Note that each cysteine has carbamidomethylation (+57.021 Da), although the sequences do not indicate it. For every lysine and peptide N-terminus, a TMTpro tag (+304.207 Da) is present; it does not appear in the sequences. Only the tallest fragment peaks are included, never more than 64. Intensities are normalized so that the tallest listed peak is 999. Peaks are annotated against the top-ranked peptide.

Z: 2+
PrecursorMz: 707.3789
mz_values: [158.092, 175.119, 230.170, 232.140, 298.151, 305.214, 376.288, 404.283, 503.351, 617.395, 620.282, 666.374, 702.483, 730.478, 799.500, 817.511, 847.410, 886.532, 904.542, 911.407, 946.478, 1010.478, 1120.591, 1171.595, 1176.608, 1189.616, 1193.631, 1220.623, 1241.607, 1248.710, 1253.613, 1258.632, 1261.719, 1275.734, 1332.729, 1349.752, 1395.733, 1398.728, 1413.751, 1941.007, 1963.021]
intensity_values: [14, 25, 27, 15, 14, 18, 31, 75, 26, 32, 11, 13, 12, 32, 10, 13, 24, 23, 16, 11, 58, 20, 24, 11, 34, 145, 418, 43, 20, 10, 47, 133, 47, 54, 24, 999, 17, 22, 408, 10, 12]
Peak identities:
158.092  y1-NH3
175.119  y1
232.140  y2
305.214  whole tag
376.288  a1
404.283  b1
503.351  b2
617.395  b3
620.282  y6-CH4SO
702.483  a4
730.478  b4
799.500  b5-H2O
817.511  b5
847.410  y8-CH4SO
886.532  b6-H2O
904.542  b6
911.407  y8
946.478  y9-CH4SO
1010.478  y9
1413.751  p
Hits:
1) VVNISSMM[Oxidation]GR: uncertain, 45%
2) VVNISSM[Oxidation]MGR: uncertain, 45%
Organism: Python bivittatus
Neutral mass: 1412.743 Da

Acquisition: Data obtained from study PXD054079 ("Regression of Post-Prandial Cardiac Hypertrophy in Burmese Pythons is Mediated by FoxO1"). Biological source: Python bivittatus. Experimental condition: material: heart ventricle tissue; mixed: pooled feeding timepoints (TMT multiplex). Protein cleavage by trypsin. The spectra were recorded on Q Exactive HF-X. Where isotope peaks gave a fragment's charge, it was converted to its singly charged m/z.